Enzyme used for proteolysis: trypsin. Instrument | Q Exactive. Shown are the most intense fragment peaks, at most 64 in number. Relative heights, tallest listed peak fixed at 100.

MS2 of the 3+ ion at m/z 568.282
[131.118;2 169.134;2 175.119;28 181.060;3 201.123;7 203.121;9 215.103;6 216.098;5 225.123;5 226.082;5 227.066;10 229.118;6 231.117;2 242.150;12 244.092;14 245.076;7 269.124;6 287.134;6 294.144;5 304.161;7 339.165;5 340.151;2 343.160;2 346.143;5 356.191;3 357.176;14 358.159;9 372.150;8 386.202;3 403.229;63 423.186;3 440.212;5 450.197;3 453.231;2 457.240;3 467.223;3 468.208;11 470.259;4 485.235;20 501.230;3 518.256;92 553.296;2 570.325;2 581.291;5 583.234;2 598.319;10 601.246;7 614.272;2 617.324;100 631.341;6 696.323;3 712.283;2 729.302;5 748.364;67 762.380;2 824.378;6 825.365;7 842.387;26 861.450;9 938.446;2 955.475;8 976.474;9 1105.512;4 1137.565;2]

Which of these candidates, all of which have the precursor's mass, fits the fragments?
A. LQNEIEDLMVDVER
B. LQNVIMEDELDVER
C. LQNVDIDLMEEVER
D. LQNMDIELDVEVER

A - LQNEIEDLMVDVER.

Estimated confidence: firm, 98%
Interpreted peaks: 617.324 -> y5 | 518.256 -> y4 | 748.364 -> y6 | 403.229 -> y3 | 175.119 -> y1 | 842.387 -> b7 | 485.235 -> b4 | 357.176 -> int NEI | 244.092 -> int NE | 242.150 -> b2 | 468.208 -> b4-NH3 | 598.319 -> b5 | 227.066 -> int ED-H2O | 203.121 -> int MV-CO | 976.474 -> y8 | 861.450 -> y7 | 358.159 -> int IED | 955.475 -> b8 | 372.150 -> int QNE | 304.161 -> y2 | 201.123 -> int DL-CO | 245.076 -> int ED | 825.365 -> b7-NH3 | 824.378 -> b7-H2O | 215.103 -> int VD | 287.134 -> y2-NH3 | 229.118 -> int DL | 226.082 -> int NE-H2O | 216.098 -> int NE-CO | 346.143 -> int MVD | 581.291 -> b5-NH3 | 225.123 -> b2-NH3 | 339.165 -> b3-NH3 | 1105.512 -> y9 | 457.240 -> a4 | 467.223 -> b4-H2O | 356.191 -> b3 | 501.230 -> y4-NH3 | 386.202 -> y3-NH3 | 340.151 -> int IED-H2O | 938.446 -> b8-NH3 | 570.325 -> a5 | 231.117 -> int MV